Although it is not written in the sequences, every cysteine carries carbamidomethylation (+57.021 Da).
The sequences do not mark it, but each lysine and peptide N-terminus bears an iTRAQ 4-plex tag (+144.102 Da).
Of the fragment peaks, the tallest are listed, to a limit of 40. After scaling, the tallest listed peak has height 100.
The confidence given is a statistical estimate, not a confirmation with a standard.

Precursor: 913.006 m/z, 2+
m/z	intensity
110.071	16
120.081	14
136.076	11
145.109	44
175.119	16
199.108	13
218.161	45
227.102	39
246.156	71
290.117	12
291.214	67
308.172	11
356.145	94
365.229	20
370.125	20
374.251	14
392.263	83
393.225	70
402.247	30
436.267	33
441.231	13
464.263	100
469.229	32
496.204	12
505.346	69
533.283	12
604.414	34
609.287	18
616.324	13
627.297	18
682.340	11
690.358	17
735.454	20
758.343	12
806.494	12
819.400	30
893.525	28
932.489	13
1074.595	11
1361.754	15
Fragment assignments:
* 291.214 = y1 +K
* 392.263 = y2 +T
* 505.346 = y3 +L
* 604.414 = y4 +V
* 735.454 = y5 +M
* 806.494 = y6 +A
* 893.525 = y7 +S
* 1361.754 = y11
* 246.156 = b1 +T
* 393.225 = b2 +F
* 464.263 = b3 +A
* 690.358 = b5 +PE
* 819.400 = b6 +E
* 932.489 = b7 +I
* 374.251 = y2-H2O
* 218.161 = a1
* 365.229 = a2
* 436.267 = a3
* 199.108 = int. PE-CO
* 227.102 = int. PE
* 290.117 = int. SAM
* 356.145 = int. PEE
* 469.229 = int. PEEI
* 627.297 = int. PEEISA
* 120.081 = F immonium
* 145.109 = intact tag
Matches:
- TFAPEEISAMVLTK | secure, 99%
Modified residues: only the fixed ones; Elemental formula: C77[13C]6H137N17[15N]2O24S; Calculated monoisotopic mass: 1823.9947 Da; Explained intensity: 83%; Bonds covered: 12 of 13; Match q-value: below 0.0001; Organism: Mus musculus

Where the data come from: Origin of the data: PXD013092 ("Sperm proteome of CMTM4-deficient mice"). The sample originates from Mus musculus. Experimental condition: material: sperm; itraq mix: Cmtm4 knockout and wild type. The peptides result from digestion with trypsin. Spectra were acquired on Q Exactive.